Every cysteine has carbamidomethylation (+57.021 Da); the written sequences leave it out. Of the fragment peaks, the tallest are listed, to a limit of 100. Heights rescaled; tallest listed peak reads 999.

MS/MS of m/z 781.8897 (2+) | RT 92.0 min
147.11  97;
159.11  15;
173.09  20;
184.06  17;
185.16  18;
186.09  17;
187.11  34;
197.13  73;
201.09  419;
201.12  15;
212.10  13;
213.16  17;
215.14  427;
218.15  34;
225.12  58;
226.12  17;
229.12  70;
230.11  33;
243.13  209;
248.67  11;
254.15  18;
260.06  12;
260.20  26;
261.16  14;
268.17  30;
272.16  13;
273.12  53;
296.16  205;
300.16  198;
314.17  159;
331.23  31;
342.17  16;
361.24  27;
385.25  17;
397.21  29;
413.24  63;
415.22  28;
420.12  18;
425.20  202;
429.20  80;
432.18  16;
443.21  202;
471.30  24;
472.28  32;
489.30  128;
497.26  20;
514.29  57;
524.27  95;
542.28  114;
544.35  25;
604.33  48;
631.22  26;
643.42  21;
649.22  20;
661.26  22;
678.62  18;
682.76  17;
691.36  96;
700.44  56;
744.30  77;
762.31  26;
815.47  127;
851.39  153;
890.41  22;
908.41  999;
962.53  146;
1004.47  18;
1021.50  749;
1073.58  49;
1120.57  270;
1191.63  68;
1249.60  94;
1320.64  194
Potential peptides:
1. EIAEVLGCSDQTIK [99%]
Calculated monoisotopic mass: 1561.7658 Da
Protein's organism: Bdellovibrio bacteriovorus
Measured neutral mass: 1561.765 Da
Residues the ladder does not order: E1-I2
Peak identities:
  147.11 y(1)
  260.20 y(2)
  361.24 y(3)
  489.30 y(4)
  604.33 y(5)
  691.36 y(6)
  851.39 y(7)
  908.41 y(8)
  1021.50 y(9)
  1120.57 y(10)
  1249.60 y(11)
  1320.64 y(12)
  243.13 b(2)
  314.17 b(3)
  443.21 b(4)
  542.28 b(5)
  471.30 y(4)-18
  472.28 y(4)-17
  890.41 y(8)-18
  1004.47 y(9)-17
  225.12 b(2)-18
  296.16 b(3)-18
  425.20 b(4)-18
  524.27 b(5)-18
  215.14 a(2)
  415.22 a(4)
  514.29 a(5)
  173.09 internal-AE-28
  185.16 internal-VL-28
  201.09 internal-AE
  201.12 internal-EV-28
  212.10 internal-QT-18
  213.16 internal-VL
  229.12 internal-EV
  230.11 internal-QT
  300.16 internal-AEV
  413.24 internal-IAEV
  420.12 internal-GCSD

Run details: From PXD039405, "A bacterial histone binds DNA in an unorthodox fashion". The digesting enzyme was trypsin. Fragmented by HCD.